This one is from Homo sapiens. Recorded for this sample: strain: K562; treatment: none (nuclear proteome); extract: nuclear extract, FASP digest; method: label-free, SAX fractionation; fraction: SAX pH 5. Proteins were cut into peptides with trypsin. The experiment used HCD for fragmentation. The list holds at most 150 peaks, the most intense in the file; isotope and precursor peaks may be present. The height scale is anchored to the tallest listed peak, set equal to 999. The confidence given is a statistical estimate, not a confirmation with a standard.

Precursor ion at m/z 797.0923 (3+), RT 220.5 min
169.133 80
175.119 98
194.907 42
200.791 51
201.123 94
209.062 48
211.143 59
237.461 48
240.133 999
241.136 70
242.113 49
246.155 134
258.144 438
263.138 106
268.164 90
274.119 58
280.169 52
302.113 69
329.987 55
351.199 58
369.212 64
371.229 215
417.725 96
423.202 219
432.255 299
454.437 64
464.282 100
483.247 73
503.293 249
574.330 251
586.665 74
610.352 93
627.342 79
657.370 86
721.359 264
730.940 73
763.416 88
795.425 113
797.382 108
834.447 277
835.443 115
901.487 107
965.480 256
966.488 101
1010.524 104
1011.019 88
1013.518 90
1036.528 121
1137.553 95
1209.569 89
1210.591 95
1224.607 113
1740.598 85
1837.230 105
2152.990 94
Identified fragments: 240.133 -> b3-H2O, 258.144 -> b3, 432.255 -> y4, 834.447 -> y8, 721.359 -> y7, 965.480 -> y9, 574.330 -> y6, 503.293 -> y5, 371.229 -> b4, 246.155 -> y2, 1036.528 -> y10, 835.443 -> y8 isotope, 1224.607 -> y12, 901.487 -> y9-CH4SO, 966.488 -> y9 isotope, 175.119 -> y1, 417.725 -> y8++, 1137.553 -> y11, 201.123 -> int TV, 610.352 -> int PVATIQ, 268.164 -> int PVA, 657.370 -> y7-CH4SO, 483.247 -> y9++, 241.136 -> b3-H2O isotope, 369.212 -> int PVAT, 211.143 -> int LP
Suggested sequence: GTVLPVATIQNASTAMLM(ox)AASVAR (very strong)
Formula: C101H177N29O33S2; Calculated monoisotopic mass: 2388.2505 Da; Mass error: +1.9 ppm; Bonds covered: 13 of 23; Organism: Homo sapiens; Residues the ladder does not order: G1-V3, P5-A12, S21-V22